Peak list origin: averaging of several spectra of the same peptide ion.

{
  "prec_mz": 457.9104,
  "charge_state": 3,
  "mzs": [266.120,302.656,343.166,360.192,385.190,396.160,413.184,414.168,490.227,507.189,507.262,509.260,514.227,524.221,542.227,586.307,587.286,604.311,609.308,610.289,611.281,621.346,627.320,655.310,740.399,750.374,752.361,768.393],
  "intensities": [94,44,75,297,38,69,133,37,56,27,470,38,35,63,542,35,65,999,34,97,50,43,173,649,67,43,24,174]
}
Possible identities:
1. GAHFELLPFGAGR [99%]
Elemental formula: C64H94N18O16; Bonds covered: 7 of 12; Protein match: Trimethyltridecatetraene synthase (CYP92C6, A0A1D6F9Y9); Protein's organism: Zea mays; Stretches of unproven order: G1-H3, G10-R13
Labelled peaks:
266.120 b(3)
302.656 y(6)^2
343.166 y(4)-NH3
360.192 y(4)
385.190 a(4)
396.160 internal HFE-H2O
413.184 b(4)
414.168 internal HFE
490.227 y(5)-NH3
507.262 y(5)
514.227 a(5)
524.221 b(5)-H2O
542.227 b(5)
587.286 y(6)-NH3
604.311 y(6)
627.320 a(6)
655.310 b(6)
740.399 a(7)
750.374 b(7)-H2O
768.393 b(7)

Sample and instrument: The analysed material came from Zea mays. The data were collected using CID fragmentation.